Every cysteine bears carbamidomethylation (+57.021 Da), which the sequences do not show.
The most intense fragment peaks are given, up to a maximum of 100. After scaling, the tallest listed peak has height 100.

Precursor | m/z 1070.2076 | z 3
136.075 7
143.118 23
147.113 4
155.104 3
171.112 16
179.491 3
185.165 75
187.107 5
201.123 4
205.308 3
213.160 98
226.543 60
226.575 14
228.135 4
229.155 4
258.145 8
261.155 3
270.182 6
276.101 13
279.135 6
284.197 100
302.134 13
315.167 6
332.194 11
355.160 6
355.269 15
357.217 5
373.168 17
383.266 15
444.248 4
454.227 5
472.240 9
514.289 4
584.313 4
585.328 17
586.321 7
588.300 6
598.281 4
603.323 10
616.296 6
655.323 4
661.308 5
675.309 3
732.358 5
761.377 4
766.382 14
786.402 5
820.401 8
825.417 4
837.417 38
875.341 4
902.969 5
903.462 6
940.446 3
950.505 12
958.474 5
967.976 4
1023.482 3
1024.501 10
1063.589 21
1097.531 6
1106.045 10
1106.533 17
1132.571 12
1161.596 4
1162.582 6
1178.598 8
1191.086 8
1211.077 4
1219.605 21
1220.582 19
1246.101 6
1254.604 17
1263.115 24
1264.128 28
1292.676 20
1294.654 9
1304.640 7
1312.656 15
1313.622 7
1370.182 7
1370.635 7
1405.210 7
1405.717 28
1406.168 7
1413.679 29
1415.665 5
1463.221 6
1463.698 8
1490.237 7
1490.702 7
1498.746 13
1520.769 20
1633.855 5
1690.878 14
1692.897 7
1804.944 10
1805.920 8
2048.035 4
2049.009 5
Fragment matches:
y1 +K 147.11
y2 +N 261.16
y3 +A 332.19
y5 +RD 603.32
y6 +Y 766.38
y7 +A 837.42
y8 +I 950.51
y9 +L 1063.59
y10 +D 1178.60
y11 +N 1292.68
y12 +I 1405.72
y13 +D 1520.77
y14 +L 1633.86
y15 +G 1690.88
y16 +N 1804.94
y16²⁺ 902.97
y18 +NE 2048.04
y18²⁺ 1024.50
y19²⁺ +Y 1106.05
y20²⁺ +L 1162.58
y21²⁺ +G 1191.09
y22²⁺ +G 1219.61
y23²⁺ +S 1263.12
y24²⁺ +V 1312.66
y25²⁺ +D 1370.18
y26²⁺ +S 1413.68
y27²⁺ +V 1463.22
y28²⁺ +A 1498.75
b2 +IV 213.16
b3 +A 284.20
b4 +V 383.27
b6 +SD 585.33
b12 1161.60
y3-NH3 315.17
y7-NH3 820.40
y17-H2O²⁺ 958.47
y19-NH3²⁺ 1097.53
y22-NH3²⁺ 1211.08
y23-NH3²⁺ 1254.60
y28-NH3²⁺ 1490.24
a2 185.17
a4 355.27
int(VA-CO) 143.12
int(VA) 171.11
int(VS) 187.11
int(IN) 228.14
int(AVS) 258.15
int(VAV) 270.18
int(VSD) 302.13
imm(Y) 136.08
Candidate: IVAVSDVSGGLYNENGLDINDLIAYRDANK
Posterior probability: 0.99
Other contenders: none found
Modified residues: none
Molecular formula: C139H222N38O49
Error: -1.2 ppm
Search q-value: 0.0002
Protein: Glutamate dehydrogenase (CBS1_04315, A0ABX5QRC7)
Neutral mass: 3207.601 Da

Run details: The biological material was derived from Fervidobacterium changbaicum. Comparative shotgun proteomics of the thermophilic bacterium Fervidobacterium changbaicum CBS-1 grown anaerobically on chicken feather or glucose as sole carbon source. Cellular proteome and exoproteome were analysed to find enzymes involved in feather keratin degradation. Sample details: strain: CBS-1; genome: CP026721. Peptides were generated by digestion with trypsin. These spectra were measured on Orbitrap Exploris 480.